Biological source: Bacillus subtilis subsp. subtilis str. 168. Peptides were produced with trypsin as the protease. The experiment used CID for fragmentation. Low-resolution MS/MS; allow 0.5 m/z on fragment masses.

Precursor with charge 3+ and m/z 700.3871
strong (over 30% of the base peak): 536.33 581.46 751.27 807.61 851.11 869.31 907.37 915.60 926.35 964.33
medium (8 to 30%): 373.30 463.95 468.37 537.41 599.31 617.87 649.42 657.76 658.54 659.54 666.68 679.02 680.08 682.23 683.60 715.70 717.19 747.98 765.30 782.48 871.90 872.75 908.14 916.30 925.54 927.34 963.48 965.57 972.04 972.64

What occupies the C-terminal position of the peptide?
Lysine (K)

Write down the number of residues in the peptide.
The peptide is 19 residues long.

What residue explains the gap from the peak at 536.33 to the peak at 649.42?
The match is leucine or isoleucine (L/I): gap 113.09, residue mass 113.08.

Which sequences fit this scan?
1. (carb)-IIESLPQLGGQLSALYPEK, 85%

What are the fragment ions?
373.30 (y3) | 468.37 (b4-H2O) | 536.33 (y4) | 537.41 (y4 isotope) | 599.31 (b5) | 649.42 (y5) | 717.19 (b14-H2O++) | 751.27 (y14++) | 782.48 (b15++) | 807.61 (y7 or y15++) | 851.11 (y16++) | 915.60 (y17++) | 972.04 (y18++)